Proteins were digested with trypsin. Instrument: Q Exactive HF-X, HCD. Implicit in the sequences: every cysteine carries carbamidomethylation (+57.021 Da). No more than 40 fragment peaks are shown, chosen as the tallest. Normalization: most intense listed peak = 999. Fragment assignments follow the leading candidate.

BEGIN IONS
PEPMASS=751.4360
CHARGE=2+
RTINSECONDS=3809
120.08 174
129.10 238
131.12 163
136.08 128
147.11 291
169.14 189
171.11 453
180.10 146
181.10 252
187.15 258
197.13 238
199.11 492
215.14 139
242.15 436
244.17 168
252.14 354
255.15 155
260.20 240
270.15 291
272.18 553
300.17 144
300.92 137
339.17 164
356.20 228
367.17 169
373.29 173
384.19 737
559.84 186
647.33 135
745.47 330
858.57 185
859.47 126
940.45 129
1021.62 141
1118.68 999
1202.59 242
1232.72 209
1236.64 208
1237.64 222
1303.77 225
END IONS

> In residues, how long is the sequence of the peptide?
Length: 14 residues.

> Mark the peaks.
147.11 (y1), 260.20 (y2), 373.29 (y3), 745.47 (y7), 858.57 (y8), 1021.62 (y9), 1118.68 (y10), 559.84 (y10 2+), 1232.72 (y11), 1303.77 (y12), 199.11 (b2), 270.15 (b3), 384.19 (b4), 129.10 (y1-H2O), 181.10 (b2-H2O), 252.14 (b3-H2O), 367.17 (b4-NH3), 171.11 (a2), 242.15 (a3), 356.20 (a4), 647.33 (int PYLAMA), 136.08 (Imm-Y)

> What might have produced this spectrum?
1. PTANPYLAMAVLLK [secure]

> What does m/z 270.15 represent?
m/z 270.15 is labelled b3, which refers to the first 3 residues (PTA), charge 1+.

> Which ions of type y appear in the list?
y1, y2, y3, y7, y8, y9, y10, y11 and y12.